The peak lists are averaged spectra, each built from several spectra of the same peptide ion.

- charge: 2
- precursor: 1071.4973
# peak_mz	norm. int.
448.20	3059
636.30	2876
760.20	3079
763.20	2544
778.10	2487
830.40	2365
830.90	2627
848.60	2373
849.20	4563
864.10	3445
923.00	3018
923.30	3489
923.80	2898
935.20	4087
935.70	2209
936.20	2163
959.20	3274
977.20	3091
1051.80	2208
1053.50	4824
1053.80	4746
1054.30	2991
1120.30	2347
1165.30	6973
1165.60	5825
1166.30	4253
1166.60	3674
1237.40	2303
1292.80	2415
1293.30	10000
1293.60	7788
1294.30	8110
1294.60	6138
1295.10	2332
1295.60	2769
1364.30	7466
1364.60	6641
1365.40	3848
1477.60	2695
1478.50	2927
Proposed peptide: EGDESFLAGATEATTTLWDK - 90%
PTMs: none | Elemental formula: C93H140N22O36 | Monoisotopic mass: 2140.9801 Da | Explained intensity: 40% | Backbone bonds with an ion: 8 of 19 | Residues the ladder does not order: E1-F6, G9-A10, T11-E12, T15-L17, W18-K20
Identified fragments:
y3+ 448.20
y6+ 763.20
y7+ 864.10
y8+ 935.20
y10+ 1165.30
y12+ 1293.30
y13+ 1364.30
y14+ 1477.60
b7+ 778.10
b8+ 849.20
b10+ 977.20
b7-H2O+ 760.20
b8-H2O+ 830.90
b10-H2O+ 959.20
y14+ iso1 1478.50

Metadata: Taxonomy: Escherichia coli. Precursor fragmentation: CID. Expect fragment mass errors of up to 0.5 m/z.